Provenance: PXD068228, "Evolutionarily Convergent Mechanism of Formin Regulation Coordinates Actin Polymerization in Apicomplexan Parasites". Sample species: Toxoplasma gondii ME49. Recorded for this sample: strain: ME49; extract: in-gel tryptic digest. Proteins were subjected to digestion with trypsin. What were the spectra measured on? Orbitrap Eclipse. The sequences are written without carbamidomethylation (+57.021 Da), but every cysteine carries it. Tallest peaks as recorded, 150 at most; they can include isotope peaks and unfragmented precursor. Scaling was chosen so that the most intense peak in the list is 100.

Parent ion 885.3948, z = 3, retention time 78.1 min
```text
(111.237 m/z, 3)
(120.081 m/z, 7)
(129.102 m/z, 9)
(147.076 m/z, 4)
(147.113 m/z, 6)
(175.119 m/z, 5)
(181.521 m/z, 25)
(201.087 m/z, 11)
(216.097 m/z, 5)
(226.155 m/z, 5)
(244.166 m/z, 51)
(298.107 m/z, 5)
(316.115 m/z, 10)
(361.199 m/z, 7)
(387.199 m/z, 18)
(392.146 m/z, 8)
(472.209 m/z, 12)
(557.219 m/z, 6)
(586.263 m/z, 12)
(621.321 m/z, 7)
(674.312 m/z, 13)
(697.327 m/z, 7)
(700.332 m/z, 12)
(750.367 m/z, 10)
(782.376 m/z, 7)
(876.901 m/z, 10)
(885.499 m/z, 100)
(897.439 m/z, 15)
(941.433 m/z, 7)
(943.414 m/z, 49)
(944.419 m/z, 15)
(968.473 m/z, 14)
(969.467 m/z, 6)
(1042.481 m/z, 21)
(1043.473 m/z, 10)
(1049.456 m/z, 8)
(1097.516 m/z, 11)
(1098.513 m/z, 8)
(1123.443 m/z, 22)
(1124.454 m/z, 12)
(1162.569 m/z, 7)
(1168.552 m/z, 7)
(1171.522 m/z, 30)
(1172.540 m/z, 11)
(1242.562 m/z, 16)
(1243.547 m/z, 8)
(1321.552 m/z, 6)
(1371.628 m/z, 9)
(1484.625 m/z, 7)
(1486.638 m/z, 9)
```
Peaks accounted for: 147.11 (y1); 244.17 (y2); 621.32 (y5); 750.37 (y6); 897.44 (y7); 968.47 (y8); 1097.52 (y9); 1168.55 (y10); 387.20 (b3); 700.33 (b6); 943.41 (b8); 472.21 (b8^2+); 1042.48 (b9); 1171.52 (b10); 586.26 (b10^2+); 1242.56 (b11); 1486.64 (b13); 129.10 (y1-H2O); 226.16 (y2-H2O); 201.09 (int(EA)); 316.12 (int(AED)); 392.15 (int(FED)); 557.22 (int(PSEQD)); 120.08 (imm. F); 944.42 (b8 isotope); 1098.51 (y9 isotope)
Putative peptide: RTEPSEQDVEAEDAEAFEDYVPK [99%]
Modifications: none
Elemental formula: C113H168N28O46
Monoisotopic mass: 2653.1668 Da
Error: -1.6 ppm
Intensity explained: 55%
Cleavages seen: 14 of 22
Organism: Toxoplasma gondii
Neutral mass: 2653.163 Da
Stretches of unproven order: R1-E3, P4-E6, Q7-D8, E12-D13, D19-V21